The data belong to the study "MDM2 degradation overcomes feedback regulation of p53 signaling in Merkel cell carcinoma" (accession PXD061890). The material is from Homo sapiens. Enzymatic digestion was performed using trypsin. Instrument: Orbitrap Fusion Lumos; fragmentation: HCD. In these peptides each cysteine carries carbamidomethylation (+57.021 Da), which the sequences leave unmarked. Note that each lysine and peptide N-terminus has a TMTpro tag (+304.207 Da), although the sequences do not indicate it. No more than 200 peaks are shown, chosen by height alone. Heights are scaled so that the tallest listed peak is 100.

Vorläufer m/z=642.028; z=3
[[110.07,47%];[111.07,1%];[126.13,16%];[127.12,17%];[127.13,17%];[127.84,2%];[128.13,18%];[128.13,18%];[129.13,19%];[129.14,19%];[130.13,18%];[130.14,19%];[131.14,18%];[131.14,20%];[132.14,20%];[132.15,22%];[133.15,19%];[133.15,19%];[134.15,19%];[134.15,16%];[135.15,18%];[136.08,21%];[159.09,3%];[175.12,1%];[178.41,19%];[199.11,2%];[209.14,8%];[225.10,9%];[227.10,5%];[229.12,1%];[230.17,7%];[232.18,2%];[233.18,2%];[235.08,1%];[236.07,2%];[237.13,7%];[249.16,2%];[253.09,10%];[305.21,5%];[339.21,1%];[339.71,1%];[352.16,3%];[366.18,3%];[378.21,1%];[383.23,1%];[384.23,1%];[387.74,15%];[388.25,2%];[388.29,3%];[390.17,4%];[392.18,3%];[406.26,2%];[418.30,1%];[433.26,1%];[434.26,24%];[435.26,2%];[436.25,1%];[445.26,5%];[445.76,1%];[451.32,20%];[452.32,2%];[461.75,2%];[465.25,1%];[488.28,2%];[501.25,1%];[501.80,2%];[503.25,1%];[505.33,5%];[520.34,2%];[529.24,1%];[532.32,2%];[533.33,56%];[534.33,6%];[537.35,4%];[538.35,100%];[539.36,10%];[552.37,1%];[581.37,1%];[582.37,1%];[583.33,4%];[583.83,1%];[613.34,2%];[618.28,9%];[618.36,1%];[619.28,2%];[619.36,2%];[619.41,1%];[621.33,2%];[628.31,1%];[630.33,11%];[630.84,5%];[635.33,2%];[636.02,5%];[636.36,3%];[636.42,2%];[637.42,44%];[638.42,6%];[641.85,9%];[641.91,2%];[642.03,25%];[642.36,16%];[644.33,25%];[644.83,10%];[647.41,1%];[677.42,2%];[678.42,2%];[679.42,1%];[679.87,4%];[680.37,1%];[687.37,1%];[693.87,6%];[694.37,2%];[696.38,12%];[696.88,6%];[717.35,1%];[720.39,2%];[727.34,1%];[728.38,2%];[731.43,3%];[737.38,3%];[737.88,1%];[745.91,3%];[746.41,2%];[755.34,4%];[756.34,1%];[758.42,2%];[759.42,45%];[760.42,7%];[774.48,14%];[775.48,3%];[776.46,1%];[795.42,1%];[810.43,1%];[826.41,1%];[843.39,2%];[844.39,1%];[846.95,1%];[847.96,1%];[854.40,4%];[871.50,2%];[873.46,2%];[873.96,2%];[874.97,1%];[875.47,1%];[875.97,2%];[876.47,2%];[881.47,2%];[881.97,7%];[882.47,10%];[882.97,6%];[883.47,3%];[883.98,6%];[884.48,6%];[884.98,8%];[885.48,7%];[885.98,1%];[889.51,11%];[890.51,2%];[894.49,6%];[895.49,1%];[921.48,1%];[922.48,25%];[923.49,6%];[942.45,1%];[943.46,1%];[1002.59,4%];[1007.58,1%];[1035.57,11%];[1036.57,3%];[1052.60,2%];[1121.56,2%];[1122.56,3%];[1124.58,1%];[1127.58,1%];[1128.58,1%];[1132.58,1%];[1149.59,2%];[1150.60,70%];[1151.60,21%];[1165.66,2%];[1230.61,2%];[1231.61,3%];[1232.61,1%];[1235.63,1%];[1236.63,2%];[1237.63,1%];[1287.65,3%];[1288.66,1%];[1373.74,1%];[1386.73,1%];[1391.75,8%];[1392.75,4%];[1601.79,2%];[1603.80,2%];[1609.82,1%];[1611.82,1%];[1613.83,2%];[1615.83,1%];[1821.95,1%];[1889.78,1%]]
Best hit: EVPEYLN(+0.98)HVSK (confidence 0.99)
Mods: deamidation on N7
Formula: C75[13C]14H140N16[15N]4O26
Explained intensity: 83%
Bond coverage: 9 of 10
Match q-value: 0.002
Protein: Cullin-4A (CUL4A, Q13619)
Precursor neutral mass: 1923.062 Da
Interpreted peaks: 110.07 = imm(H) | 111.07 = imm(H) isotope | 126.13 = reporter | 127.12 = reporter | 127.13 = reporter | 128.13 = reporter | 128.13 = reporter | 129.13 = reporter | 129.14 = reporter | 130.13 = reporter | 130.14 = reporter | 131.14 = reporter | 131.14 = reporter | 132.14 = reporter | 132.15 = reporter | 133.15 = reporter | 133.15 = reporter | 134.15 = reporter | 134.15 = reporter | 135.15 = reporter | 136.08 = imm(Y) | 199.11 = internal PE-CO | 209.14 = internal HV-CO | 225.10 = internal N(+0.98)H-CO | 227.10 = internal PE | 229.12 = internal LN(+0.98) | 237.13 = internal HV | 253.09 = internal N(+0.98)H | 305.21 = cleaved tag | 352.16 = internal N(+0.98)HV | 366.18 = internal LN(+0.98)H | 387.74 = y4^2 | 388.25 = y4^2 isotope | 390.17 = internal PEY | 392.18 = internal YLN(+0.98) | 406.26 = a1 | 434.26 = b1 | 435.26 = b1 isotope | 436.25 = y5-H2O^2 | 445.26 = y5^2 | 445.76 = y5^2 isotope | 451.32 = y1 | 452.32 = y1 isotope | 465.25 = internal LN(+0.98)HV | 501.80 = y6^2 | 503.25 = internal PEYL | 505.33 = a2 | 520.34 = y2-H2O | 529.24 = internal YLN(+0.98)H | 533.33 = b2 | 534.33 = b2 isotope | 538.35 = y2 | 539.36 = y2 isotope | 583.33 = y7^2 | 583.83 = y7^2 isotope | 618.28 = internal PEYLN(+0.98) | 619.28 = internal PEYLN(+0.98) isotope | 619.41 = y3-H2O | 635.33 = b8-H2O^2 | 636.02 = p-H2O^3 | 636.36 = p-H2O^3 isotope | 637.42 = y3 | 638.42 = y3 isotope | 642.03 = p^3 | 642.36 = p^3 isotope | 644.33 = b8^2 | 644.83 = b8^2 isotope | 687.37 = y9-H2O^2 | 693.87 = b9^2 | 694.37 = b9^2 isotope | 696.38 = y9^2 | 696.88 = y9^2 isotope | 728.38 = b10-H2O^2 | 731.43 = a4 | 737.38 = b10^2 | 737.88 = b10^2 isotope | 745.91 = y10^2 | 746.41 = y10^2 isotope | 755.34 = internal PEYLN(+0.98)H | 756.34 = internal PEYLN(+0.98)H isotope | 759.42 = b4 | 760.42 = b4 isotope | 774.48 = y4 | 775.48 = y4 isotope | 871.50 = y5-H2O | 889.51 = y5 | 890.51 = y5 isotope | 894.49 = a5 | 895.49 = a5 isotope | 922.48 = b5 | 923.49 = b5 isotope | 1002.59 = y6 | 1007.58 = a6 | 1035.57 = b6 | 1036.57 = b6 isotope | 1132.58 = b7-H2O | 1150.60 = b7 | 1151.60 = b7 isotope | 1165.66 = y7 | 1287.65 = b8 | 1288.66 = b8 isotope | 1373.74 = y9-H2O | 1386.73 = b9 | 1391.75 = y9 | 1392.75 = y9 isotope